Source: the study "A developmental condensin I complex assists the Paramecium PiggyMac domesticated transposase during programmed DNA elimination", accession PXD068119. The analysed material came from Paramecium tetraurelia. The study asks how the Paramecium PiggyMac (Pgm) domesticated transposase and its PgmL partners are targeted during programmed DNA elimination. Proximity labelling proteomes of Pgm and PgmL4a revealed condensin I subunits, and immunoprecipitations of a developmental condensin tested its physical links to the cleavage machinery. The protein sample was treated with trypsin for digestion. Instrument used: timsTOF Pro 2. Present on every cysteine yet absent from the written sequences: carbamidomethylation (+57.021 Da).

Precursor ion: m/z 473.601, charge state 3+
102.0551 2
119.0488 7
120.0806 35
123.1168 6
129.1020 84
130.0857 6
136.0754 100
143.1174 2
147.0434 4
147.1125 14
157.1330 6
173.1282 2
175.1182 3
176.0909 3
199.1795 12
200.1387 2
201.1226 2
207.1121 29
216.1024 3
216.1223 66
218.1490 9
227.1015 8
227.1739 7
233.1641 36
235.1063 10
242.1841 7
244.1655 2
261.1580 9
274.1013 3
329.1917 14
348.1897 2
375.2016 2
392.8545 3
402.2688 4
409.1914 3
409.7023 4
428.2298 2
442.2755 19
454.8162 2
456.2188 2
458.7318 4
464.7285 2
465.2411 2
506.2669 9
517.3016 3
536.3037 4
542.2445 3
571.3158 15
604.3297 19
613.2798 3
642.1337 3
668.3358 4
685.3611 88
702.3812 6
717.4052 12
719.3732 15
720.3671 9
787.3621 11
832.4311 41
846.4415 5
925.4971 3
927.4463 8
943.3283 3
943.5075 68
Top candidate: YALKPEISDAIAK - 99%
Modifications: none
Chemical formula: C65H107N15O20
Calculated monoisotopic mass: 1417.7817 Da
Explained intensity: 57%
Bond coverage: 10 of 12
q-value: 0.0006
From protein: fumarate hydratase (GSPATT00011064001, A0CXB5)
Protein's organism: Paramecium tetraurelia
Observed mass: 1417.781 Da
Ions assigned:
102.0551 immonium E
129.1020 y1-H2O
130.0857 y1-NH3
136.0754 immonium Y
147.1125 y1
200.1387 y2-H2O
201.1226 y2-NH3
207.1121 a2
218.1490 y2
227.1015 internal PE
235.1063 b2
242.1841 internal LK
274.1013 internal SDA
348.1897 b3
402.2688 y4
517.3016 y5
536.3037 y10^2
542.2445 internal PEISD
604.3297 y6
613.2798 internal PEISDA
685.3611 b6-NH3
702.3812 b6
717.4052 y7
846.4415 y8
925.4971 y9-H2O
943.5075 y9